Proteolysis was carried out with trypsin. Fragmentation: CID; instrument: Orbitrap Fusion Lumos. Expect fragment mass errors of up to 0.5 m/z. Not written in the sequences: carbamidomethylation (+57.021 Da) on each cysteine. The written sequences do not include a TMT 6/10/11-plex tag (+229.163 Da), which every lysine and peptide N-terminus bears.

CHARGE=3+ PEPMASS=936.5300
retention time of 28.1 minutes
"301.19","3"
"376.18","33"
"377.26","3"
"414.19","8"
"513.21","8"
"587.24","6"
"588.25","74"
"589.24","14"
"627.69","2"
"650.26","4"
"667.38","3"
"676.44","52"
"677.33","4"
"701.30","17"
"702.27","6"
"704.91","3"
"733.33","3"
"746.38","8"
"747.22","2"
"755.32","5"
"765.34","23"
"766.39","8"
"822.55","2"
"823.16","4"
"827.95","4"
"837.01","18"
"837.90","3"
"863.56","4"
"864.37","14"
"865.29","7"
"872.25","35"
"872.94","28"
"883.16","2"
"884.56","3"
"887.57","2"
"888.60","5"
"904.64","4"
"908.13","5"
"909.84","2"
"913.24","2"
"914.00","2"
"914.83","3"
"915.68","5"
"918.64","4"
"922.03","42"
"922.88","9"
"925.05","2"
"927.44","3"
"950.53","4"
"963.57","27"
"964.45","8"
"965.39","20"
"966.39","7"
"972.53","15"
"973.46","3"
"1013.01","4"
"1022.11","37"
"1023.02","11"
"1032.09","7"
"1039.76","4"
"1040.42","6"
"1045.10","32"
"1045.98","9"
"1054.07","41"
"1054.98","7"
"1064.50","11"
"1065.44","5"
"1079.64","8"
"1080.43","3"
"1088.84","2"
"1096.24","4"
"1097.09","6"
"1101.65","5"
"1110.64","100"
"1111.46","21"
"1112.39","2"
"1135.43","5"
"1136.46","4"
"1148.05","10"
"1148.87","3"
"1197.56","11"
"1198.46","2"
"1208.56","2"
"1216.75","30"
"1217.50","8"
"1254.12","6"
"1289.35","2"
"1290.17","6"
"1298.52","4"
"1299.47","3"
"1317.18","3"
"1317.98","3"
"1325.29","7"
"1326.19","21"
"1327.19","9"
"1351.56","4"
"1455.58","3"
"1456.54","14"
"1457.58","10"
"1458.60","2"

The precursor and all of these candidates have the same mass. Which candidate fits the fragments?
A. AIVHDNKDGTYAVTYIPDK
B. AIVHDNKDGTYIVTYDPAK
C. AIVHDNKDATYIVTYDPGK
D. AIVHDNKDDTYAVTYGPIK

AIVHDNKDGTYAVTYIPDK, candidate A. Tally of matched b and y ions: 30 for A, 23 for B, 18 for C and 18 for D.

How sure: confident, 99%
What each peak is: b1 301.19, y1 376.18, y1+i 377.26, b2 414.19, b3 513.21, y3 588.25, y3+i 589.24, b4 650.26, b8^2 676.44, y4 701.30, y4+i 702.27, b9^2 704.91, b10^2 755.32, b5 765.34, b5+i 766.39, b11^2 837.01, y5 864.37, y5+i 865.29, b12^2 872.25, b13^2 922.03, b14-18^2 963.57, y6 965.39, y6+i 966.39, b14^2 972.53, y14^2 1022.11, b15-18^2 1045.10, b15^2 1054.07, y7 1064.50, y7+i 1065.44, y15^2 1079.64, b16^2 1110.64, y16^2 1148.05, y17^2 1197.56, b18^2 1216.75, y18^2 1254.12, y9 1298.52, y9+i 1299.47, b8 1351.56, y11 1456.54, y11+i 1457.58